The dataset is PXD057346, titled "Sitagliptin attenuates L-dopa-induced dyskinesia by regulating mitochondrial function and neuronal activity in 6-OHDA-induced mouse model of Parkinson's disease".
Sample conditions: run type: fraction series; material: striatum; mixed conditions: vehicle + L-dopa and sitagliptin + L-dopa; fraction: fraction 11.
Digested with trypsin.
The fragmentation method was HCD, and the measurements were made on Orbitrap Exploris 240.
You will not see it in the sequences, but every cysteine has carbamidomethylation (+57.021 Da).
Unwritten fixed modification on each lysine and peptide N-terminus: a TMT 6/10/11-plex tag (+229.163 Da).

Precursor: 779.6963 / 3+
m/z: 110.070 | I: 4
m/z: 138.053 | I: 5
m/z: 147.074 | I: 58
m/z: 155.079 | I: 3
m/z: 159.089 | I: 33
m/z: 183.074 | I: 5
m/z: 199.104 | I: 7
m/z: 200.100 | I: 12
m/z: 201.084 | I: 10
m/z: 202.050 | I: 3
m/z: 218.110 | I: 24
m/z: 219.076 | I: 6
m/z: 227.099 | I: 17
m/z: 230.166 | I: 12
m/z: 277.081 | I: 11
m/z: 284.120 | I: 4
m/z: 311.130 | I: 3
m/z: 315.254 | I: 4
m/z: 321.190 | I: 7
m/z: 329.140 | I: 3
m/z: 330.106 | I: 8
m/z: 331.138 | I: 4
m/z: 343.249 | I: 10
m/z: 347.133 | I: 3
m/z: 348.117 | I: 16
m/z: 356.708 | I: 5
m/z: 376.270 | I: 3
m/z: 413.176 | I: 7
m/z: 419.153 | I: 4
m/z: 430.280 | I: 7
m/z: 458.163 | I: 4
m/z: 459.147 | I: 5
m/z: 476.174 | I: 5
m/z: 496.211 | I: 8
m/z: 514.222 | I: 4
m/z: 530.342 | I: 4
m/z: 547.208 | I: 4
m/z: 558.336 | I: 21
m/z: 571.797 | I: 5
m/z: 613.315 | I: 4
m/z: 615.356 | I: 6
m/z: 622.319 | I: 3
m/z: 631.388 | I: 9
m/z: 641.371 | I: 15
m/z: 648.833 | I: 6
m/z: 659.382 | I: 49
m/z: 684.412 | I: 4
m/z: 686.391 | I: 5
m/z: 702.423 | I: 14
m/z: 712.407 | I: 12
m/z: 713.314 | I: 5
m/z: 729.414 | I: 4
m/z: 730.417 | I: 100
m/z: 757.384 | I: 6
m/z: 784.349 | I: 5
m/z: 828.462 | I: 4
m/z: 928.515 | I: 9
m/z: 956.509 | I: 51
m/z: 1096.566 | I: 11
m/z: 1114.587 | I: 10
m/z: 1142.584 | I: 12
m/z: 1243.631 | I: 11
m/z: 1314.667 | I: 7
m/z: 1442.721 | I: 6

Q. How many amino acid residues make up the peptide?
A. The peptide is 19 residues long.

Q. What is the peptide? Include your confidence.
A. {"ISQTAPEWTAQAMEAQM[+15.9949]AQ": "confident"}

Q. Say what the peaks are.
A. {"y1 +Q": 147.074, "y2 +A": 218.110, "b1 +I": 343.249, "b2 +S": 430.280, "b3 +Q": 558.336, "b4 +T": 659.382, "b5 +A": 730.417, "b7 +PE": 956.509, "b8 +W": 1142.584, "b9 +T": 1243.631, "b10 +A": 1314.667, "b11 +Q": 1442.721, "y2-H2O": 200.100, "y2-NH3": 201.084, "y3-H2O": 347.133, "y3-NH3": 348.117, "y4-NH3": 476.174, "y5-NH3": 547.208, "b4-H2O": 641.371, "b5-H2O": 712.407, "a1": 315.254, "a3": 530.342, "a4": 631.388, "a5": 702.423, "a7": 928.515, "a8": 1114.587, "int. PE-CO": 199.104, "int. M[+15.9949]A": 219.076, "int. PE": 227.099, "int. EAQ-H2O": 311.130, "int. EAQ": 329.140, "int. QAM": 331.138, "int. PEW": 413.176, "int. PEWT": 514.222, "int. PEWTAQ": 713.314, "imm W": 159.089, "cleaved tag": 230.166}

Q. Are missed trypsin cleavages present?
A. None were missed.

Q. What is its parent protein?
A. COP9 signalosome complex subunit 4 (Cops4, O88544), residues 388 to 406.

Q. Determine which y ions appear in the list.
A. y1 and y2.

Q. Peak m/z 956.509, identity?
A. For m/z 956.509, the assignment is b7: the first 7 residues (ISQTAPE), charge 1+.